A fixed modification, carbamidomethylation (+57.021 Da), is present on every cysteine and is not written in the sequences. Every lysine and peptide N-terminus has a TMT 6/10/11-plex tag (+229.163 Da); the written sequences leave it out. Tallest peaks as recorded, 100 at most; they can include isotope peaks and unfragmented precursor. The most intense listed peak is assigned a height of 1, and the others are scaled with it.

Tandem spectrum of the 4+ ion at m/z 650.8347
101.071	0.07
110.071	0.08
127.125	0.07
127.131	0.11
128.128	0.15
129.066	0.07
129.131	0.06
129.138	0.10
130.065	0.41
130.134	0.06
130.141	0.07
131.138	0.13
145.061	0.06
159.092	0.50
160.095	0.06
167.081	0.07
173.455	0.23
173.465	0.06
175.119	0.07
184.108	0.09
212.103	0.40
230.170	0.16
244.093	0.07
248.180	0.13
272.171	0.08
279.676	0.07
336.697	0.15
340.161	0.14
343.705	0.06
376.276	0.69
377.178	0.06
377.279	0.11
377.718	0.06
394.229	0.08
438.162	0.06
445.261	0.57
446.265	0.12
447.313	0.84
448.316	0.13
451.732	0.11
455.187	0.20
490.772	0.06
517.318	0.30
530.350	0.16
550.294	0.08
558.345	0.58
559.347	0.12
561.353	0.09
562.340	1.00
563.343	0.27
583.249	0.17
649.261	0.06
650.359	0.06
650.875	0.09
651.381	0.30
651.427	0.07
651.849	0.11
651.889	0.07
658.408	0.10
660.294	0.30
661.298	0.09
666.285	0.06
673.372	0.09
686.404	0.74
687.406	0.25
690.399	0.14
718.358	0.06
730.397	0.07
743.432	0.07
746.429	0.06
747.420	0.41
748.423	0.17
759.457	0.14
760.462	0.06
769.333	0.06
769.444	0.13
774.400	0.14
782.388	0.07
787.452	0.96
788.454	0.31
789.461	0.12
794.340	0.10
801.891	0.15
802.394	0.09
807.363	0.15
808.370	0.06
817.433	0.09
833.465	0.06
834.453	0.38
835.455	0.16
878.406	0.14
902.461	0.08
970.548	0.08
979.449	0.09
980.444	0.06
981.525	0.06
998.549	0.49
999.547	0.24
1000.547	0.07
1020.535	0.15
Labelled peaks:
m/z 376.276: y1+
m/z 447.313: y2+
m/z 562.340: y3+
m/z 690.399: y4+
m/z 747.420: y5+
m/z 834.453: y6+
m/z 1020.535: y7+
m/z 801.891: y12++
m/z 445.261: b2+
m/z 558.345: b3+
m/z 686.404: b4+
m/z 787.452: b5+
m/z 998.549: b7+
m/z 673.372: y4-NH3+
m/z 730.397: y5-NH3+
m/z 817.433: y6-NH3+
m/z 769.444: b5-H2O+
m/z 981.525: b7-NH3+
m/z 530.350: a3+
m/z 658.408: a4+
m/z 759.457: a5+
m/z 970.548: a7+
m/z 145.061: internal SG
m/z 184.108: internal PN-CO
m/z 212.103: internal PN
m/z 244.093: internal QD
m/z 340.161: internal PNQ
m/z 455.187: internal PNQD
m/z 583.249: internal PNQDQ
m/z 666.285: internal PNPNQD
m/z 101.071: immonium Q
m/z 159.092: immonium W
m/z 230.170: tag ion
m/z 127.125: reporter
m/z 127.131: reporter
m/z 128.128: reporter
m/z 129.131: reporter
m/z 129.138: reporter
m/z 130.134: reporter
m/z 130.141: reporter
m/z 131.138: reporter
m/z 160.095: immonium W M+1
m/z 377.279: y1+ M+1
m/z 446.265: b2+ M+1
m/z 448.316: y2+ M+1
m/z 559.347: b3+ M+1
m/z 563.343: y3+ M+1
m/z 687.406: b4+ M+1
m/z 748.423: y5+ M+1
m/z 760.462: a5+ M+1
m/z 788.454: b5+ M+1
m/z 789.461: b5+ M+2
m/z 802.394: y12++ M+1
m/z 835.455: y6+ M+1
m/z 999.547: b7+ M+1
m/z 1000.547: b7+ M+2
Ranked matches:
  SQIQTPNPNQDQWSGQN[+0.9840]AK [0.98]
Mods: deamidation on N17 | Elemental formula: C105[13C]8H176N30[15N]2O38 | Calculated monoisotopic mass: 2599.3032 Da | Error: +2.5 ppm | Explained intensity: 73% | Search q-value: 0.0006 | Precursor neutral mass: 2599.310 Da | Order not shown by the fragments: S1-Q2, P6-N7, P8-Q12

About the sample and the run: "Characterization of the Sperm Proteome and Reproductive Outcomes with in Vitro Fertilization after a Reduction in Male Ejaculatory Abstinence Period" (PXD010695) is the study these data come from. The analysed material came from Homo sapiens. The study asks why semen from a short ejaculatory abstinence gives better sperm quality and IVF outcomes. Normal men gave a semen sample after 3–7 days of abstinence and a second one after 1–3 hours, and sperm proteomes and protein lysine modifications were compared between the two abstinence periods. Sample details: material: sperm from semen; clinical group: normal. Enzymatic digestion was performed using trypsin. Data were collected with HCD fragmentation on Orbitrap Fusion.